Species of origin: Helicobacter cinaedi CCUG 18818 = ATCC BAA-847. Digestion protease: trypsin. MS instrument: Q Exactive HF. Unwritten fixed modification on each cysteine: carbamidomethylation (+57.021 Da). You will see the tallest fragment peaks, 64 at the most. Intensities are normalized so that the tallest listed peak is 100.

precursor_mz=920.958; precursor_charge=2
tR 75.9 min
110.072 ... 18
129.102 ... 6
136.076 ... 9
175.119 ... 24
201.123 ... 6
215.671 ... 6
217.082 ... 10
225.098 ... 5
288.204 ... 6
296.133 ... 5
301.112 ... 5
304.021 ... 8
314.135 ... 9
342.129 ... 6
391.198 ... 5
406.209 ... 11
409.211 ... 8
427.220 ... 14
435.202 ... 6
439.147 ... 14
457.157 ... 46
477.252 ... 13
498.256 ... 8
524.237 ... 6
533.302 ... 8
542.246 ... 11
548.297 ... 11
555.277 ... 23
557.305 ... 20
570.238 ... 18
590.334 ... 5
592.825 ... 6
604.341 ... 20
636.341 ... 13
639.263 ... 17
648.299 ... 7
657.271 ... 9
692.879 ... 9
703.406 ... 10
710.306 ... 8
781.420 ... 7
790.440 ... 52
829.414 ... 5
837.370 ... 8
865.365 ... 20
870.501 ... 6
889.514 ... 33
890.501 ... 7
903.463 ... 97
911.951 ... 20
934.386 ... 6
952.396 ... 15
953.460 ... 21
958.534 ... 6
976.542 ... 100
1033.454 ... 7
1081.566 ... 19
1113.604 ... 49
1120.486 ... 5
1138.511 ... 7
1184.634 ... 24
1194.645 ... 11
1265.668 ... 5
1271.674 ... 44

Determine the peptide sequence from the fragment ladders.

The precursor m/z of 920.958 at charge 2+ translates to a neutral mass of 1839.901 Da.

y series (read from the C-terminus; start 19.018, water plus a proton):
y1 175.119: +156.101 = R
y? 533.302: +358.183 = an unread stretch
y? 604.341: +71.039 = A
y? 703.406: +99.065 = V
y? 790.440: +87.034 = S
y? 889.514: +99.074 = V
y? 976.542: +87.028 = S
y? 1113.604: +137.062 = H
y? 1184.634: +71.030 = A
y? 1271.674: +87.040 = S
How far from the last y ion to MH+? 569.23 = an unread stretch

b ions read from the N-terminal end; the starting point is a proton (1.007):
b? 342.129: +341.122 = an unread stretch
b? 457.157: +115.028 = D
b? 570.238: +113.081 = L/I
b? 657.271: +87.033 = S
b? 865.365: +208.094 = tentatively A + H, order unknown
b? 952.396: +87.031 = S
b? 1138.511: +186.115 = tentatively S + V, order unknown

Sequence with mass gaps: [341.122 Da]DLSAHSVSVA[358.183 Da]R. Any L could be I.

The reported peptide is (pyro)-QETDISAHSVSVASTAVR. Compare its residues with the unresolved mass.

341.122 = (pyro)-QET (calculated 341.122)
358.183 = STAV (calculated 358.185)
Whole peptide: calculated 1839.896 Da, measured 1839.901.

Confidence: 99%
Fragment assignments: 110.07 is immonium H, 175.12 is y1, 201.12 is internal IS, 217.08 is internal TD, 225.10 is internal HS, 296.13 is internal SAH, 314.14 is a3, 342.13 is b3, 439.15 is b4-H2O, 457.16 is b4, 533.30 is y5, 542.25 is a5, 548.30 is y11-H2O++, 557.31 is y11++, 570.24 is b5, 592.83 is y12++, 604.34 is y6, 636.34 is y13++, 639.26 is b6-H2O, 657.27 is b6, 692.88 is y14++, 703.41 is y7, 710.31 is b7-H2O, 790.44 is y8, 837.37 is a8, 865.37 is b8, 889.51 is y9, 911.95 is p-H2O++, 934.39 is b9-H2O, 952.40 is b9, 958.53 is y10-H2O, 976.54 is y10, 1033.45 is b10-H2O, 1113.60 is y11, 1120.49 is b11-H2O, 1138.51 is b11, 1184.63 is y12, 1271.67 is y13